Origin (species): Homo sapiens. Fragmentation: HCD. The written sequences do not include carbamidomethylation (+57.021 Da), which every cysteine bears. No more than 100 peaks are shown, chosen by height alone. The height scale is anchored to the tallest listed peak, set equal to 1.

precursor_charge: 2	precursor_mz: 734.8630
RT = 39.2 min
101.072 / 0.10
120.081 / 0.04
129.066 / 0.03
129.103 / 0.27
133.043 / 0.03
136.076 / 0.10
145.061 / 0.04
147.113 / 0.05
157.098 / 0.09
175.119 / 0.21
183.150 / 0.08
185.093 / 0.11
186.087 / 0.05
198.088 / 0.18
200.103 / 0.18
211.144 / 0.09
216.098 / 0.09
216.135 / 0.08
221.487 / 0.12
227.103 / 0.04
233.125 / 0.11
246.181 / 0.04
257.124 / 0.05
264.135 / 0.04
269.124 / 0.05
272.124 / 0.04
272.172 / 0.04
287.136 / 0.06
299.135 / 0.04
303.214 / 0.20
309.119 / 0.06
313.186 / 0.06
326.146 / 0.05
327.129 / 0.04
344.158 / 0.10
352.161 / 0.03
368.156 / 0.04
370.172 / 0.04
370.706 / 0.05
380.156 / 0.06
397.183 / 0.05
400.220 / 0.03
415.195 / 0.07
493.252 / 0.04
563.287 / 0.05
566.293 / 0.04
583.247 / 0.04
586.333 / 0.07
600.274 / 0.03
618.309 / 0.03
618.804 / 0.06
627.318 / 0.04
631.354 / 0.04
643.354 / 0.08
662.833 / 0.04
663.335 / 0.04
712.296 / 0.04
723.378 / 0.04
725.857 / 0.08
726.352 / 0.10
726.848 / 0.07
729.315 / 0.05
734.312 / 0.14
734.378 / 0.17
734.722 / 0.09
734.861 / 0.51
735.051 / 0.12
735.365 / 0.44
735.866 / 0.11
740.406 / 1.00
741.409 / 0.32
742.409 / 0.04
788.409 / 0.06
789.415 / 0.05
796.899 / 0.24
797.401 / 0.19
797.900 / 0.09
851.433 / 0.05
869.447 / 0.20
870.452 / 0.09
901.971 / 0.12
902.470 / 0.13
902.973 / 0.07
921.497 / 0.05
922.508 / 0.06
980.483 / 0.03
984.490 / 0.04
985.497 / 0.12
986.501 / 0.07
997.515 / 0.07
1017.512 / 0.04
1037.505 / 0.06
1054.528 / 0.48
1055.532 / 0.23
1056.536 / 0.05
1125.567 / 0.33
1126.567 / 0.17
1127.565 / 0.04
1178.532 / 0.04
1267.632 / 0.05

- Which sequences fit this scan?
  1. GSAQAGQEPGPGEKR | 99%

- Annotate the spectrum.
  101.072	Imm-Q
129.066	AG internal
145.061	b2
175.119	y1
186.087	GQ internal
198.088	b3-H2O
200.103	AQ internal
216.098	b3
227.103	EP internal
257.124	QAG internal
269.124	SAQ-H2O internal
287.136	SAQ internal
303.214	y2
326.146	b4-H2O
327.129	b4-NH3
344.158	b4
370.706	y7^2
397.183	b5-H2O
415.195	b5
563.287	y11^2
566.293	PGPGEK internal
583.247	b7-NH3
586.333	y5
600.274	b7
618.309	y12-H2O^2
618.804	y12-NH3^2
627.318	y12^2
643.354	y6
662.833	y13^2
663.335	y13^2 isotope
712.296	b8-NH3
723.378	y7-NH3
725.857	precursor-H2O^2
726.352	precursor-NH3^2
726.848	precursor-NH3^2 isotope
729.315	b8
734.861	precursor^2
735.365	precursor^2 isotope
735.866	precursor^2 2nd isotope
740.406	y7
741.409	y7 isotope
742.409	y7 2nd isotope
851.433	y8-H2O
869.447	y8
870.452	y8 isotope
980.483	y9-NH3
997.515	y9
1037.505	y10-NH3
1054.528	y10
1055.532	y10 isotope
1056.536	y10 2nd isotope
1125.567	y11
1126.567	y11 isotope
1127.565	y11 2nd isotope

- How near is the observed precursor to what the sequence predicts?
  The error is +3.3 ppm, given a calculated m/z of 734.8606.

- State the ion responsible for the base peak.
  m/z 740.406 = y7; the last 7 residues (PGPGEKR), charge 1+.

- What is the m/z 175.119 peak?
  The peak at m/z 175.119 belongs to y1, i.e. the last residue (R), charge 1+.

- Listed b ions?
  b2, b3, b4, b5, b7 and b8.